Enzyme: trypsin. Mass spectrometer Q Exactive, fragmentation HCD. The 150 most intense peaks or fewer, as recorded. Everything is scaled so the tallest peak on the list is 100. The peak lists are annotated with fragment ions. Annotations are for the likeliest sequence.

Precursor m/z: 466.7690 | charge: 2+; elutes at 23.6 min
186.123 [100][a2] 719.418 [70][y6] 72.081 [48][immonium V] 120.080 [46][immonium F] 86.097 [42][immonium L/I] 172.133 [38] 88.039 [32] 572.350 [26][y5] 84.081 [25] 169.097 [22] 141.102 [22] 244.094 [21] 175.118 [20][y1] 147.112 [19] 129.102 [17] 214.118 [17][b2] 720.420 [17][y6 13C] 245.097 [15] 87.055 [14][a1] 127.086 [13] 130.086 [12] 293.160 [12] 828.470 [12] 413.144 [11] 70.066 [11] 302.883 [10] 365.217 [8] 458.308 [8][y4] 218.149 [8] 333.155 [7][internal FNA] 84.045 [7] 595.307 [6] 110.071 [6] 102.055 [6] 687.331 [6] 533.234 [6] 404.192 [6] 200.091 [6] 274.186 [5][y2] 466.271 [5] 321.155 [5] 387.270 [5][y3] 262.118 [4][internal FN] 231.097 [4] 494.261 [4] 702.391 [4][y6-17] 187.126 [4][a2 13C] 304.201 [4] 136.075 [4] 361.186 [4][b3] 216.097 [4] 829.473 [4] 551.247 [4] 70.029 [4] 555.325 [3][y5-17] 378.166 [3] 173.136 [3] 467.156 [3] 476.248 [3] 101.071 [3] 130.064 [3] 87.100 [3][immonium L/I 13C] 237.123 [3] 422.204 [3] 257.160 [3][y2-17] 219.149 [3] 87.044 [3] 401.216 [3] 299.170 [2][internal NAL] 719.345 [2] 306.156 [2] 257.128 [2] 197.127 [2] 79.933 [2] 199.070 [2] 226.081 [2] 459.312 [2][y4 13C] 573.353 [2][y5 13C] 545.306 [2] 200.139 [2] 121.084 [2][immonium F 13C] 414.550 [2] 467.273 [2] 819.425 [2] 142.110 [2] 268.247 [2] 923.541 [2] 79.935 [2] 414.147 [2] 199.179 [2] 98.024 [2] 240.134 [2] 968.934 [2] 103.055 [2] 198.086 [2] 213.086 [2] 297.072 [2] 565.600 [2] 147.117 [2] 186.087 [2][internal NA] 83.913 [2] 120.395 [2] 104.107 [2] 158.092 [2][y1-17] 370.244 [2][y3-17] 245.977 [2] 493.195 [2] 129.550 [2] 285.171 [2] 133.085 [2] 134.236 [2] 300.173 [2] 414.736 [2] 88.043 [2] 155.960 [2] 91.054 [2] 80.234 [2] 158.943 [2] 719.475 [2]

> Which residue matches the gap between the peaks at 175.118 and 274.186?
The residue matching the gap of 99.068 is valine (V), residue mass 99.068.

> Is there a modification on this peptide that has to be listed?
Negative.

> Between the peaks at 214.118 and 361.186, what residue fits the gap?
The gap amounts to 147.068; the matching residue is phenylalanine (F) at residue mass 147.068.

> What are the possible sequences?
1) NVFNALVR: very strong

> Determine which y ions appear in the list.
y1, y2, y3, y4, y5 and y6.

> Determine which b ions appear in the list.
b2 and b3.

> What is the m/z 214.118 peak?
What appears at m/z 214.118 is b2, namely the first 2 residues (NV), charge 1+.

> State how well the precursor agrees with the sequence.
The calculated value is m/z 466.7693, and the resulting error is -0.5 ppm.